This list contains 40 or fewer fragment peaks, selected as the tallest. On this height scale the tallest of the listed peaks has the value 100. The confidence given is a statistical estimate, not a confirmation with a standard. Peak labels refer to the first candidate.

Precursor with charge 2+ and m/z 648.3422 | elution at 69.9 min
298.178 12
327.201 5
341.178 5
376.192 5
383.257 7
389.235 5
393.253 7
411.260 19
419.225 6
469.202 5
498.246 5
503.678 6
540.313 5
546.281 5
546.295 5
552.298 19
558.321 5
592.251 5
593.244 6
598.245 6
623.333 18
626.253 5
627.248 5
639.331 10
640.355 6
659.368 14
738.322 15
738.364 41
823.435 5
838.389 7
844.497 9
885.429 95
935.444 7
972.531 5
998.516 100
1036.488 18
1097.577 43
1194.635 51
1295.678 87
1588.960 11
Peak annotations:
389.235	y(3)
552.298	y(4)
623.333	y(5)
738.364	y(6)
885.429	y(7)
998.516	y(8)
1097.577	y(9)
1194.635	y(10)
298.178	b(3)
411.260	b(4)
558.321	b(5)
1036.488	b(9)
393.253	b(4)-H2O
540.313	b(5)-H2O
639.331	p-H2O++
1295.678	p
Candidates:
- TPVLFDAYEIK | 99%
Modifications: none
Theoretical neutral mass: 1294.6809 Da
Precursor mass error: -8.5 ppm
Intensity explained: 77%
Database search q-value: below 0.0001
Protein: Annexin A11 (ANXA11, P27214)
Location: 270-280
Taxon: Bos taurus
Observed mass: 1294.670 Da
Order not shown by the fragments: I10-K11

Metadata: The analysed material came from Bos taurus. The sample: strain: Holstein (donor dams); material: pooled embryos; setting: developed in vivo; time: 8-12 cell stage. The protease used was trypsin. Mass spectrometer: timsTOF Pro.